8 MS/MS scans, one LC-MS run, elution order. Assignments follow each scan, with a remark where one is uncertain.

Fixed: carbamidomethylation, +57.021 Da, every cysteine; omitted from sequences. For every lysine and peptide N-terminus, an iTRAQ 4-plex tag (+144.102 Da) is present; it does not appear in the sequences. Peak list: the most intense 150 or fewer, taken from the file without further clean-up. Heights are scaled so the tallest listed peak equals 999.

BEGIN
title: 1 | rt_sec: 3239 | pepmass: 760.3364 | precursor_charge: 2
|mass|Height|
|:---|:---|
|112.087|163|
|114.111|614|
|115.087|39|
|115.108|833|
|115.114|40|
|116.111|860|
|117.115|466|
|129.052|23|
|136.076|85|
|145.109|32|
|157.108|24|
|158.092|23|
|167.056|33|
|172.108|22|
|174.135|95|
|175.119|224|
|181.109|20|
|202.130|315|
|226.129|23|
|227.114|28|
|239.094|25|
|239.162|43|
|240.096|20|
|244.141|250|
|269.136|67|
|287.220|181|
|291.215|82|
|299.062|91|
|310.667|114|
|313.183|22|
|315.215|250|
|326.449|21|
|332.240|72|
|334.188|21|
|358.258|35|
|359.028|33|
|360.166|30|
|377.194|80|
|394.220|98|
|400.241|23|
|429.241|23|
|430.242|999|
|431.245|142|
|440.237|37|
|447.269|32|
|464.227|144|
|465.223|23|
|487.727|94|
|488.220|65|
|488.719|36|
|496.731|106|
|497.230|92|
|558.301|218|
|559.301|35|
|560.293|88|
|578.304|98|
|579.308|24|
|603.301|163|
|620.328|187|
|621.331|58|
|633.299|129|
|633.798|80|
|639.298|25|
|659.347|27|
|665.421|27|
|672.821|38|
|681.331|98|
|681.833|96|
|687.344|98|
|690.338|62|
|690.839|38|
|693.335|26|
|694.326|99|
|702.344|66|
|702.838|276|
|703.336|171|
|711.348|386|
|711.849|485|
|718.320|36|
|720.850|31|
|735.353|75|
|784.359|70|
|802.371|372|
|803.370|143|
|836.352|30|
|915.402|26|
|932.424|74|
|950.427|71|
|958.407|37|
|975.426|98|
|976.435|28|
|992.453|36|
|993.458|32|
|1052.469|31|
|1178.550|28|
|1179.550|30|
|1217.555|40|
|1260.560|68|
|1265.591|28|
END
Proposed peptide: GLDQEDYGRS[+79.9663]R - 0.99
Formula: C56[13C]3H95N19[15N]O25P | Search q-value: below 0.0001 | Order not fixed by the main ion series: Y7-R9
Identified fragments:
immonium R-NH3	112.09
reporter ion	114.11
reporter ion	115.11
reporter ion	115.11
reporter ion	116.11
reporter ion	117.12
immonium Y	136.08
whole tag	145.11
y1-H2O	157.11
y1-NH3	158.09
a1	174.14
y1	175.12
b1	202.13
y2-H3PO4	244.14
a2	287.22
y5-H3PO4^2+	310.67
b2	315.22
int YGR	377.19
y3-H3PO4	400.24
b3	430.24
b3 isotope	431.25
y8-H3PO4^2+	496.73
y8-H3PO4^2+ isotope	497.23
b4	558.30
b4 isotope	559.30
y5-H3PO4	620.33
y5-H3PO4 isotope	621.33
a5	659.35
b5	687.34
prec-H3PO4^2+	711.35
prec-H3PO4^2+ isotope	711.85
y6-H3PO4	735.35
b6-H2O	784.36
b6	802.37
b6 isotope	803.37
y8-H3PO4	992.45
y8-H3PO4 isotope	993.46
b9	1178.55
b9 isotope	1179.55

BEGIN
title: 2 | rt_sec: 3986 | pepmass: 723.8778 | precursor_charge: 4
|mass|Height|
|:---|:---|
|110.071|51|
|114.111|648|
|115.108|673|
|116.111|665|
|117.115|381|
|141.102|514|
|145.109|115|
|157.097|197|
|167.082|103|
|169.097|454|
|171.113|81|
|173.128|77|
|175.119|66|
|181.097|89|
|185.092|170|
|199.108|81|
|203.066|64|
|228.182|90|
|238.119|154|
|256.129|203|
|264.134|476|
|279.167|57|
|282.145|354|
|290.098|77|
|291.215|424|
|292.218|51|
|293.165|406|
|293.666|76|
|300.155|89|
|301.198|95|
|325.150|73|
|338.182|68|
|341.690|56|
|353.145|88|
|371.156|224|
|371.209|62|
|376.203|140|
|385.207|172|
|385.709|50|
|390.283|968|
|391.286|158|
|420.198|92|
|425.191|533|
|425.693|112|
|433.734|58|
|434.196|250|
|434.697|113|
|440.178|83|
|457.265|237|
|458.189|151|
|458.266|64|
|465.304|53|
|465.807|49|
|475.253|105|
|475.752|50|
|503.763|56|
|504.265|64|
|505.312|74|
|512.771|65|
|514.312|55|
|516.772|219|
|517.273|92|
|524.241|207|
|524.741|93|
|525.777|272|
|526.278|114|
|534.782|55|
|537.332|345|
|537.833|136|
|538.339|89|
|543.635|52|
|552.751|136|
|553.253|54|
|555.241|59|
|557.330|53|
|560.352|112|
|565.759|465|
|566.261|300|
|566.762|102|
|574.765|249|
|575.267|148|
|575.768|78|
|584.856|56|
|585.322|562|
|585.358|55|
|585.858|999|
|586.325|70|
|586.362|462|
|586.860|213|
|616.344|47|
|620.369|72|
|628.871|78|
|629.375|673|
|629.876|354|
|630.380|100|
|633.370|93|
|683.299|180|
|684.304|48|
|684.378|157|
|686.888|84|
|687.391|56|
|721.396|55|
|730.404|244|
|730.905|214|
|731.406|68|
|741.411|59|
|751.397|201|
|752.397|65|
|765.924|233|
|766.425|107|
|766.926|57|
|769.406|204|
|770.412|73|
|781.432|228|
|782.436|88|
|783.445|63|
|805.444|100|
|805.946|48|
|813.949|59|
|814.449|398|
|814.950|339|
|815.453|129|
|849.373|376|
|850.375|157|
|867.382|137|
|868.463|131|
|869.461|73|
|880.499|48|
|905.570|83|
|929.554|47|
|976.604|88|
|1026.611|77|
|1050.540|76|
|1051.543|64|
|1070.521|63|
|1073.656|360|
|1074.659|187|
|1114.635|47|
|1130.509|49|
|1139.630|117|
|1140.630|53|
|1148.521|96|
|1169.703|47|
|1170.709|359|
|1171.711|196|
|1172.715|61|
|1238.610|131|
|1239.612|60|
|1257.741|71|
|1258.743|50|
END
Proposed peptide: RSS[+79.9663]QPSPTTVPASDSPPAKQDVK - 0.55 or RS[+79.9663]SQPSPTTVPASDSPPAKQDVK - 0.40
Identified fragments under the best match:
reporter ion	114.11
reporter ion	115.11
reporter ion	116.11
reporter ion	117.12
int PA-CO	141.10
whole tag	145.11
int PS-CO	157.10
int PS-H2O	167.08
int PA	169.10
int PT-CO	171.11
int PT-H2O	181.10
int PS	185.09
int PT	199.11
int SD	203.07
int PAS-H2O	238.12
int PAS	256.13
int PSP-H2O	264.13
int PSP	282.15
int SDS	290.10
y1	291.22
y1 isotope	292.22
b4-H3PO4^2+	293.17
b4-H3PO4^2+ isotope	293.67
int PTT	300.16
b5-H3PO4^2+	341.69
int PASD	371.16
b6-H3PO4^2+	385.21
b6-H3PO4^2+ isotope	385.71
y2	390.28
y2 isotope	391.29
b6-H2O^2+	425.19
b6-H2O^2+ isotope	425.69
b7-H3PO4^2+	433.73
b6^2+	434.20
b6^2+ isotope	434.70
b3-H3PO4	457.27
int PASDS	458.19
b3-H3PO4 isotope	458.27
y3	505.31
b8-H2O^2+	524.24
b8-H2O^2+ isotope	524.74
b9-H3PO4^2+	534.78
y7^2+	537.33
y7^2+ isotope	537.83
y7^2+ 2nd isotope	538.34
b3	555.24
b9-H2O^2+	574.77
b9-H2O^2+ isotope	575.27
b9-H2O^2+ 2nd isotope	575.77
b4-H3PO4	585.32
y8^2+	585.86
b4-H3PO4 isotope	586.33
y8^2+ isotope	586.36
y8^2+ 2nd isotope	586.86
y4-NH3	616.34
y9-H2O^2+	620.37
y9^2+	629.38
y9^2+ isotope	629.88
y9^2+ 2nd isotope	630.38
y4	633.37
b4	683.30
b4 isotope	684.30
int PAKQD	684.38
y10^2+	686.89
y10^2+ isotope	687.39
y11-H2O^2+	721.40
y11^2+	730.40
y11^2+ isotope	730.91
y11^2+ 2nd isotope	731.41
y12^2+	765.92
y12^2+ isotope	766.43
y12^2+ 2nd isotope	766.93
b6-H3PO4	769.41
b6-H3PO4 isotope	770.41
int PPAKQD	781.43
int PPAKQD isotope	782.44
int PAKQDV	783.45
y13-H2O^2+	805.44
y13-H2O^2+ isotope	805.95
y13^2+	814.45
y13^2+ isotope	814.95
y13^2+ 2nd isotope	815.45
b6-H2O	849.37
b6-H2O isotope	850.38
b6	867.38
y5	905.57
y6	976.60
y7	1073.66
y7 isotope	1074.66
b9-H2O	1148.52
y8	1170.71
y8 isotope	1171.71
y8 2nd isotope	1172.72
y9	1257.74
y9 isotope	1258.74

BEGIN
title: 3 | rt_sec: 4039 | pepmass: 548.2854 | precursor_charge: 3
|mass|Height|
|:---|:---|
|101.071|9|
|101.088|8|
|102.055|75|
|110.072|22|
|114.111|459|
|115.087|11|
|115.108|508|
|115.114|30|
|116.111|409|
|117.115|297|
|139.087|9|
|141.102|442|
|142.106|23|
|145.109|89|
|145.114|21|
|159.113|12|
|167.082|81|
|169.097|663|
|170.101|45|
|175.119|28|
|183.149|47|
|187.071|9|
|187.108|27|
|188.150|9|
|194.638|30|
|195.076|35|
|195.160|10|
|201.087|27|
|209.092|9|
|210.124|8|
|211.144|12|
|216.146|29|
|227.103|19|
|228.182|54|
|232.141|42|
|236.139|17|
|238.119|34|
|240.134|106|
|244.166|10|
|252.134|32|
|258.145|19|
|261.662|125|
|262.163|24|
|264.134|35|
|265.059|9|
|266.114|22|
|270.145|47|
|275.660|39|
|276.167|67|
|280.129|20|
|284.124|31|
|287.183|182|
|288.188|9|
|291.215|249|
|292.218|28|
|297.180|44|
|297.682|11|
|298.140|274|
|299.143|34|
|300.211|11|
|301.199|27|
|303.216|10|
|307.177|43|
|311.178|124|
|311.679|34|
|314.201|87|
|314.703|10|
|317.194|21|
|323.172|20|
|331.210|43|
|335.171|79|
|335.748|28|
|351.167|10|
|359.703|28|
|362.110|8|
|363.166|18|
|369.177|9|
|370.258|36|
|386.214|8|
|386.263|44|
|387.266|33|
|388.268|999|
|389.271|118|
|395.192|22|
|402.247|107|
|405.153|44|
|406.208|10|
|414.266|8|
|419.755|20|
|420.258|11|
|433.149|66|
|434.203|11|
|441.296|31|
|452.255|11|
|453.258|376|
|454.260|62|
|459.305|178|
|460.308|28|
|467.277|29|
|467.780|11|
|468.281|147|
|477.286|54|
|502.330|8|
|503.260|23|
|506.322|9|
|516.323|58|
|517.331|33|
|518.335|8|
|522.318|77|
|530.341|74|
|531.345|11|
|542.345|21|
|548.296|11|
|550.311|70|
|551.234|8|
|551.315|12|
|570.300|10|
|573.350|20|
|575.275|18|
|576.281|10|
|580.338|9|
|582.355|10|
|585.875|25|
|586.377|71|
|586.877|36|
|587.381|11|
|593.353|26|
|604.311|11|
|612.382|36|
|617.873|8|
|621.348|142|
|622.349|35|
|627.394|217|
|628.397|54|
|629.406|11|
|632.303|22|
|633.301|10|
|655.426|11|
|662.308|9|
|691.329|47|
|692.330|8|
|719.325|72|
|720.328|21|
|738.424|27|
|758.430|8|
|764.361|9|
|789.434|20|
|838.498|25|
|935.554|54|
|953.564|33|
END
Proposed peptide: AAPS[+79.9663]PAPAEPAAPK - 0.99
Formula: C65[13C]6H116N17[15N]2O23P | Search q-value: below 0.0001 | Order not fixed by the main ion series: P3-S4, P5-A6, P7-E9
Identified fragments:
immonium E	102.06
reporter ion	114.11
reporter ion	115.11
reporter ion	115.11
reporter ion	116.11
reporter ion	117.12
whole tag	145.11
a1	188.15
y2^2+	194.64
b1	216.15
int APA	240.13
int PAE-H2O	280.13
b2	287.18
b2 isotope	288.19
y1	291.22
y1 isotope	292.22
int PAE	298.14
int PAE isotope	299.14
y5^2+	314.20
y5^2+ isotope	314.70
int PS[+79.9663]P	362.11
int APAE	369.18
y2-H2O	370.26
y2	388.27
y2 isotope	389.27
int PAEP	395.19
int APS[+79.9663]P	433.15
y3-H2O	441.30
b4-H3PO4	453.26
b4-H3PO4 isotope	454.26
y3	459.31
y3 isotope	460.31
y4	530.34
y4 isotope	531.35
b5-H3PO4	550.31
b4	551.23
b5-H3PO4 isotope	551.32
b6-H3PO4	621.35
b6-H3PO4 isotope	622.35
y5	627.39
y5 isotope	628.40
a6	691.33
a6 isotope	692.33
b6	719.33
b6 isotope	720.33
y6-H2O	738.42
b8-H3PO4	789.43

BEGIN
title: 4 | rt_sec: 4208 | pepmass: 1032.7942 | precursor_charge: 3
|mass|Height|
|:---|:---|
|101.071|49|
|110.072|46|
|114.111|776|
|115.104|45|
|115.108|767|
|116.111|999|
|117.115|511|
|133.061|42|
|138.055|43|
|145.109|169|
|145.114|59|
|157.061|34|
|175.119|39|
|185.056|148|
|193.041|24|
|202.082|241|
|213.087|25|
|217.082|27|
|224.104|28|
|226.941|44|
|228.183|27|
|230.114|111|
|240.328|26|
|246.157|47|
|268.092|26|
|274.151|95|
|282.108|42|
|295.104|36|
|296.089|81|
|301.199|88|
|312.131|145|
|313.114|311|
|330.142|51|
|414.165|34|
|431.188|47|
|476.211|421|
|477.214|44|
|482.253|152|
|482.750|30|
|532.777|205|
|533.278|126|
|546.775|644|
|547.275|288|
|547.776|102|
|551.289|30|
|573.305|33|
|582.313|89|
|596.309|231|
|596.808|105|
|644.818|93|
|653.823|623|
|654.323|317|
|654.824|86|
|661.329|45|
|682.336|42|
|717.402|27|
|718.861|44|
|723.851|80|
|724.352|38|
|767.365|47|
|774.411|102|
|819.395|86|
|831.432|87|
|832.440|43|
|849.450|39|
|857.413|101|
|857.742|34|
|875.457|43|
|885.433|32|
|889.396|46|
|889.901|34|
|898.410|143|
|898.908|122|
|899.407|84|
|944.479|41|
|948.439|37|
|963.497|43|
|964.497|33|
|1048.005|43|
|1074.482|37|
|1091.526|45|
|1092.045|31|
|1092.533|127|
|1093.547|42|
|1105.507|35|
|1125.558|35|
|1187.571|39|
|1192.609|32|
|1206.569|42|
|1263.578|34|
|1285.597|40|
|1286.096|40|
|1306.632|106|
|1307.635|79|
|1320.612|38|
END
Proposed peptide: ESDTKNEVNGTSEDIKSEGDTQS[+79.9663]N - 0.80 or another sequence or form - 0.20
Identified fragments:
immonium Q	101.07
reporter ion	114.11
reporter ion	115.10
reporter ion	115.11
reporter ion	116.11
reporter ion	117.12
y1	133.06
whole tag	145.11
y2-H3PO4	202.08
int DT	217.08
int TQ	230.11
a1	246.16
b1	274.15
y3-H3PO4	330.14
y4-H3PO4	431.19
b3	476.21
b3 isotope	477.21
b6^2+	482.25
b6^2+ isotope	482.75
b7^2+	546.78
b7^2+ isotope	547.28
b7^2+ 2nd isotope	547.78
b8^2+	596.31
b8^2+ isotope	596.81
b9-NH3^2+	644.82
b11-NH3^2+	723.85
b11-NH3^2+ isotope	724.35
b12-NH3^2+	767.37
b5	849.45
b14-NH3^2+	889.40
b14-NH3^2+ isotope	889.90
b6	963.50
b6 isotope	964.50
b7	1092.53
b17-NH3^2+	1125.56

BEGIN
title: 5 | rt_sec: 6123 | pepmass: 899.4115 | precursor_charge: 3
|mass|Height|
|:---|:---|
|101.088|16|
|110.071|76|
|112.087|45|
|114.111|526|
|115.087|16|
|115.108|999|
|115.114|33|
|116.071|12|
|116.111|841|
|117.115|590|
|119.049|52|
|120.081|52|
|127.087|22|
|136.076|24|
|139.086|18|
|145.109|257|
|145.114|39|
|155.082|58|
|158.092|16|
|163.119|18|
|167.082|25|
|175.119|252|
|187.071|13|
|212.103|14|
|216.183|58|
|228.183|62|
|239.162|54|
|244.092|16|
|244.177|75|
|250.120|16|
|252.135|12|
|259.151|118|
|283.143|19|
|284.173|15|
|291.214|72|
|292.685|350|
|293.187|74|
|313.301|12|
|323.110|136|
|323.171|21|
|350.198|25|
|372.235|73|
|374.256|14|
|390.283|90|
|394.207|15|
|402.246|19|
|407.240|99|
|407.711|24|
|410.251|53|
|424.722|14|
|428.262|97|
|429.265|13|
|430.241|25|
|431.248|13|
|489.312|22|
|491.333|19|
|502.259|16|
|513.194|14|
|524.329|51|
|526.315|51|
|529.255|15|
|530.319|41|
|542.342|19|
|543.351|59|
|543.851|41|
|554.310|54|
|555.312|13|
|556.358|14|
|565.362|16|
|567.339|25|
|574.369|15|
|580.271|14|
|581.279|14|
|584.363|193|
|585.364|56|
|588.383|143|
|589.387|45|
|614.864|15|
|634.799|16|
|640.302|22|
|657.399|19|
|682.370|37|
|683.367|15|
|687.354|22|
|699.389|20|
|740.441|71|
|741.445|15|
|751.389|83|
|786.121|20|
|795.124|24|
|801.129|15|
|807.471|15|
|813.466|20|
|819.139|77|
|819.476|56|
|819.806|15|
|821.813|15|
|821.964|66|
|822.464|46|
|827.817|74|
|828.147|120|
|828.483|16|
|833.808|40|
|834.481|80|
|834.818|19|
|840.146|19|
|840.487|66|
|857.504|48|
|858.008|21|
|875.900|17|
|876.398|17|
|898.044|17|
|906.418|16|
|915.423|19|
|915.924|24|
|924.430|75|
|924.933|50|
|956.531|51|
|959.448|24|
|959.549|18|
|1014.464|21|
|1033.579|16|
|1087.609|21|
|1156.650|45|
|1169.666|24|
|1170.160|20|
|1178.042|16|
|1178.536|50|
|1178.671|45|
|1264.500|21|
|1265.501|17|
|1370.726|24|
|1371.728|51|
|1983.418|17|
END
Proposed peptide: VYFQS[+79.9663]PPGAAGEGPGGADDDGPVRR - 0.99
Formula: C110[13C]3H171N33[15N]O41P | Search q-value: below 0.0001 | Order not fixed by the main ion series: P7-E12, G13-G15, G16-D18, G21-R24
Identified fragments:
immonium R-NH3	112.09
reporter ion	114.11
reporter ion	115.11
reporter ion	115.11
reporter ion	116.11
reporter ion	117.12
immonium F	120.08
immonium Y	136.08
whole tag	145.11
y1-NH3	158.09
y1	175.12
int GPG	212.10
a1	216.18
int GEG	244.09
b1	244.18
int PPG	252.14
y5-NH3^2+	284.17
y5^2+	292.69
y5^2+ isotope	293.19
int PPGA	323.17
y6^2+	350.20
int PPGAA	394.21
b2	407.24
y7^2+	407.71
int GPVR	410.25
int PGGADD	513.19
a3	526.32
y10^2+	529.26
b3	554.31
b3 isotope	555.31
y5-NH3	567.34
y5	584.36
y5 isotope	585.36
y13^2+	634.80
b4	682.37
y6	699.39
b5-H3PO4	751.39
y19^2+	875.90
y19^2+ isotope	876.40
y20-H2O^2+	915.42
y20-NH3^2+	915.92
y20^2+	924.43
y20^2+ isotope	924.93
y24-H3PO4^2+	1178.04

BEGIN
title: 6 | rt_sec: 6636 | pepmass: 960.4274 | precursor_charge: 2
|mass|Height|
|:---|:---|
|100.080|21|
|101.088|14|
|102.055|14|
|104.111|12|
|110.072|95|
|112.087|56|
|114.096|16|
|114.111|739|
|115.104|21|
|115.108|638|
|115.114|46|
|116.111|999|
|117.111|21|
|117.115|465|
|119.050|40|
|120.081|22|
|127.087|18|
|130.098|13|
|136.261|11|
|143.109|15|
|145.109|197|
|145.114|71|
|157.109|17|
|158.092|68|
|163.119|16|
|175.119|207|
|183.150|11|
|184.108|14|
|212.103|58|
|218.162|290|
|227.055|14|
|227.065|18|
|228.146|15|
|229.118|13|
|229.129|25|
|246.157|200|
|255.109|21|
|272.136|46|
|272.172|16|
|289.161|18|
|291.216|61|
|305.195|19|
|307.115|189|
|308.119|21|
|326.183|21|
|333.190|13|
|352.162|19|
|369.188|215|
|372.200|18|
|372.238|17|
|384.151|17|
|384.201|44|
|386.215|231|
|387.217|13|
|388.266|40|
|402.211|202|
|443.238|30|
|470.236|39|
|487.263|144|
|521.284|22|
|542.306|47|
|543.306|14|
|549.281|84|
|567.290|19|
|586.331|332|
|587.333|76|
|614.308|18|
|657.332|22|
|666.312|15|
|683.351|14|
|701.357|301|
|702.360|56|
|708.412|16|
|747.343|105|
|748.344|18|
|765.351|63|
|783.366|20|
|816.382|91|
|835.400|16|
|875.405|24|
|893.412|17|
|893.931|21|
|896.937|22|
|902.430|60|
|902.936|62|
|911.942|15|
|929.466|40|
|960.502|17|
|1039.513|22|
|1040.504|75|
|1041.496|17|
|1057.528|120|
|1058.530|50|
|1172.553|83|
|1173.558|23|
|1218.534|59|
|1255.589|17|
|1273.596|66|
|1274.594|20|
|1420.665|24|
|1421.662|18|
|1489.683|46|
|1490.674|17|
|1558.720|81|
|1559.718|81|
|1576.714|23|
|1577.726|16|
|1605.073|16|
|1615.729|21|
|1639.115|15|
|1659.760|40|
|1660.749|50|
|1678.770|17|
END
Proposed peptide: TSS[+79.9663]FTDQLDDVTPNR - 0.90 or TSSFT[+79.9663]DQLDDVTPNR - 0.10
Formula: C74[13C]3H123N21[15N]O33P | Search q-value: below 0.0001 | Order not fixed by the main ion series: none
Identified fragments under the best match:
immonium R-NH3	112.09
reporter ion	114.11
reporter ion	115.10
reporter ion	115.11
reporter ion	115.11
reporter ion	116.11
reporter ion	117.11
reporter ion	117.12
immonium F	120.08
whole tag	145.11
y1-H2O	157.11
y1-NH3	158.09
y1	175.12
int PN-CO	184.11
int PN	212.10
a1	218.16
int LD	229.12
b1	246.16
y2-NH3	272.14
y2	289.16
a2	305.20
b2	333.19
y3-NH3	369.19
y3	386.22
y3 isotope	387.22
b3-H3PO4	402.21
y4-NH3	470.24
y4	487.26
b4-H3PO4	549.28
y5	586.33
y5 isotope	587.33
y6-H2O	683.35
y6	701.36
y6 isotope	702.36
b6-H3PO4	765.35
y7	816.38
b7-H3PO4	893.41
y8	929.47
y9-H2O	1039.51
y9-NH3	1040.50
y9	1057.53
y9 isotope	1058.53
y10	1172.55
y10 isotope	1173.56
y11-H2O	1255.59
y11	1273.60
y11 isotope	1274.59
y12	1420.67
y12 isotope	1421.66
y13-H3PO4	1489.68
y13-H3PO4 isotope	1490.67
y14-H3PO4	1576.71
y14-H3PO4 isotope	1577.73

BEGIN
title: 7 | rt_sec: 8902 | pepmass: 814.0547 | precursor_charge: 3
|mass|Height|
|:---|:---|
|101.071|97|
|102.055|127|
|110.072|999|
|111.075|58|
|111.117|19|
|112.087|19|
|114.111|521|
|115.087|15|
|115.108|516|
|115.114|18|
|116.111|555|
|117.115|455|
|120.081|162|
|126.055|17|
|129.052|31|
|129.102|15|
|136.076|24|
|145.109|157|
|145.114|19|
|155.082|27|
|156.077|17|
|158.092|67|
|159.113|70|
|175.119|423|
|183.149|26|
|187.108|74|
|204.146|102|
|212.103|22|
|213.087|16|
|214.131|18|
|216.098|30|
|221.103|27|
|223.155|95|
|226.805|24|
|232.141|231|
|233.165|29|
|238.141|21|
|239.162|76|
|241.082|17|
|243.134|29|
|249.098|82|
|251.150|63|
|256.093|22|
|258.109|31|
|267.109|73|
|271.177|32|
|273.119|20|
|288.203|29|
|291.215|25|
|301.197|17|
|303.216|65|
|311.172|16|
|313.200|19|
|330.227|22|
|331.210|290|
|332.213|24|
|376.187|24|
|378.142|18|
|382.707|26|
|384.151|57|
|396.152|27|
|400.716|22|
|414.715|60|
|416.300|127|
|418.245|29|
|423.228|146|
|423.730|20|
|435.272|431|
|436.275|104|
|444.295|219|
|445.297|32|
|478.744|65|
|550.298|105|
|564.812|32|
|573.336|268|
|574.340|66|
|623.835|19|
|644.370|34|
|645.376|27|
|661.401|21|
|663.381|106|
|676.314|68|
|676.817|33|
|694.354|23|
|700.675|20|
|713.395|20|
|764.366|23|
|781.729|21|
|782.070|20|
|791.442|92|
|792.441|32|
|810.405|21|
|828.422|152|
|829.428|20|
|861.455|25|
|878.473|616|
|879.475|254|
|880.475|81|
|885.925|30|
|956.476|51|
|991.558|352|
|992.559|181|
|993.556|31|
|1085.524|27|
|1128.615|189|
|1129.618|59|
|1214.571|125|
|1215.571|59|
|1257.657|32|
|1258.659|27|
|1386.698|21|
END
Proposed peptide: SVLEAS[+79.9663]DQEEHLSQLDFLR - 0.99
Formula: C99[13C]3H163N27[15N]O39P | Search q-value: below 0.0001 | Order not fixed by the main ion series: S6-Q8
Identified fragments:
immonium Q	101.07
immonium E	102.06
immonium H	110.07
immonium H isotope	111.08
immonium R-NH3	112.09
reporter ion	114.11
reporter ion	115.11
reporter ion	115.11
reporter ion	116.11
reporter ion	117.12
immonium F	120.08
whole tag	145.11
y1-NH3	158.09
y1	175.12
a1	204.15
int SQ	216.10
int HL-CO	223.16
b1	232.14
int LE	243.13
int EH-H2O	249.10
int HL	251.15
int QE	258.11
int EH	267.11
y2-NH3	271.18
y2	288.20
a2	303.22
b2-H2O	313.20
b2	331.21
b2 isotope	332.21
int LDF	376.19
int EEH-H2O	378.14
int EEH	396.15
a3	416.30
y3-NH3	418.25
y3	435.27
y3 isotope	436.28
b3	444.30
b3 isotope	445.30
y4	550.30
y9^2+	564.81
b4	573.34
b4 isotope	574.34
b5	644.37
b5 isotope	645.38
y5	663.38
b11-H3PO4^2+	676.31
b11-H3PO4^2+ isotope	676.82
b6-H3PO4	713.40
y6	791.44
y6 isotope	792.44
b7-H3PO4	828.42
b7-H3PO4 isotope	829.43
y7	878.47
y7 isotope	879.48
y7 2nd isotope	880.48
b8-H3PO4	956.48
y8	991.56
y8 isotope	992.56
y8 2nd isotope	993.56
b9-H3PO4	1085.52
y9	1128.62
y9 isotope	1129.62
b10-H3PO4	1214.57
b10-H3PO4 isotope	1215.57
y10	1257.66
y10 isotope	1258.66
y11	1386.70

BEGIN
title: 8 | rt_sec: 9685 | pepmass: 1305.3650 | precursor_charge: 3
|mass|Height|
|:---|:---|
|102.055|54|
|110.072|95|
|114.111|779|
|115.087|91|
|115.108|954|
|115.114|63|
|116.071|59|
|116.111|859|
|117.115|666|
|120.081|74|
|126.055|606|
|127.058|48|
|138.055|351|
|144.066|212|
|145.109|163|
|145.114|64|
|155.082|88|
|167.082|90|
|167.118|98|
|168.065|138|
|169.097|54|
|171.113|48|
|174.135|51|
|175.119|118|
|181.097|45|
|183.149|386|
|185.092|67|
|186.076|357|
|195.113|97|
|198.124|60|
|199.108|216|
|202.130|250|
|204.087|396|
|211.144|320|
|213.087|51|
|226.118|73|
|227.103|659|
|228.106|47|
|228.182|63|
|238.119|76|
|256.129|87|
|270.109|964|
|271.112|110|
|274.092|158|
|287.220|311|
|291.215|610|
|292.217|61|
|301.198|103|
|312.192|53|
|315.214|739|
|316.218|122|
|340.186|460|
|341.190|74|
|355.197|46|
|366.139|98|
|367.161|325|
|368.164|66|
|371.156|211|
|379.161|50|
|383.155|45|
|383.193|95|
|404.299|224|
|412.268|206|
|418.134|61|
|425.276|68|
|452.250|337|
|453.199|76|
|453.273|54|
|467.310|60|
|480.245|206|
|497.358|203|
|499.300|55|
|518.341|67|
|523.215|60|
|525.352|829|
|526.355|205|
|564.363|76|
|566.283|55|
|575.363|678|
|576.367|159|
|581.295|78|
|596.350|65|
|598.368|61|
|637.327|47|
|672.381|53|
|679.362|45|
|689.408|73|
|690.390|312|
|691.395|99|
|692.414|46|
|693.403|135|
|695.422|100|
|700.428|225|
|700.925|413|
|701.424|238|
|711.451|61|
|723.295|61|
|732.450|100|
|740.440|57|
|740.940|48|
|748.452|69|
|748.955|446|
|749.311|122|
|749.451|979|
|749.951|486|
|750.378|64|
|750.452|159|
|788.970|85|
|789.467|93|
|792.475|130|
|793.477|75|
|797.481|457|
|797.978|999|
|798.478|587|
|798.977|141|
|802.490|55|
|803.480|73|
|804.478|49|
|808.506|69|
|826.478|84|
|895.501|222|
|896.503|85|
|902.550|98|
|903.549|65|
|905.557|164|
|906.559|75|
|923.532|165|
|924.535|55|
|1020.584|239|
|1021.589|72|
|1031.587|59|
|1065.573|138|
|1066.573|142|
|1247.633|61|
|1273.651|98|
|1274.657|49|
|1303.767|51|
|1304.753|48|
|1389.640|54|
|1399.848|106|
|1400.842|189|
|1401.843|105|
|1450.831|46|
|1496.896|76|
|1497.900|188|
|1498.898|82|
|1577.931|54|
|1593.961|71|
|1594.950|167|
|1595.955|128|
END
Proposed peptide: GIPLPTGDTS[+79.9663]PEPELLPGDPLPPPKEVINGNIK - 0.75 or GIPLPTGDT[+79.9663]SPEPELLPGDPLPPPKEVINGNIK - 0.20
Identified fragments under the best match:
immonium E	102.06
reporter ion	114.11
reporter ion	115.11
reporter ion	115.11
reporter ion	116.11
reporter ion	117.12
whole tag	145.11
a1	174.14
b1	202.13
int PTG-H2O	238.12
int PTG	256.13
int PGD	270.11
int PGD isotope	271.11
a2	287.22
y1	291.22
y1 isotope	292.22
int LPT	312.19
b2	315.21
b2 isotope	316.22
int PEL	340.19
int PEL isotope	341.19
int PGDP	367.16
int PGDP isotope	368.16
int PTGD	371.16
int LPGD	383.19
y2	404.30
b3	412.27
int PEPE	453.20
int PELL	453.27
int PPK	467.31
int PGDPL	480.25
a4	497.36
int PKE	499.30
y3	518.34
b4	525.35
b4 isotope	526.36
int PPPK	564.36
int PEPEL	566.28
y4	575.36
y4 isotope	576.37
int PLPTGD	581.30
int PPKE	596.35
int PKEV	598.37
y5-NH3	672.38
int PEPELL	679.36
y5	689.41
int PPPKE	693.40
int PPKEV	695.42
y10^2+	700.43
int PKEVI	711.45
y11-NH3^2+	740.44
y11-NH3^2+ isotope	740.94
y11^2+	748.96
y12-NH3^2+	788.97
y12-NH3^2+ isotope	789.47
int PPPKEV	792.48
int PPPKEV isotope	793.48
y12^2+	797.48
y6	802.49
int PPKEVI	808.51
b8	895.50
b8 isotope	896.50
y14^2+	902.55
b10-H3PO4	1065.57
b10-H3PO4 isotope	1066.57
b12	1389.64
y10	1399.85
y11	1496.90
y12	1593.96

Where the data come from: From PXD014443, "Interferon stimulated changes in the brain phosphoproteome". The origin of the sample is Mus musculus. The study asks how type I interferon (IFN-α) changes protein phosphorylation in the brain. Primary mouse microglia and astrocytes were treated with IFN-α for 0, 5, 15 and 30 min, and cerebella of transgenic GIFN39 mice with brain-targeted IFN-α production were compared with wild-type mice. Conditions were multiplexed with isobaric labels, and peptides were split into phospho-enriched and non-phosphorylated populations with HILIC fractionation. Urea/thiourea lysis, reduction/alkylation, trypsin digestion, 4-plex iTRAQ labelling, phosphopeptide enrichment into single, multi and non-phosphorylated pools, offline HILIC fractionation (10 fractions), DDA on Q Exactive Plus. Conditions of this sample: material: primary astrocytes; extract: singly phosphorylated peptides; fraction: 2. Protein cleavage by trypsin.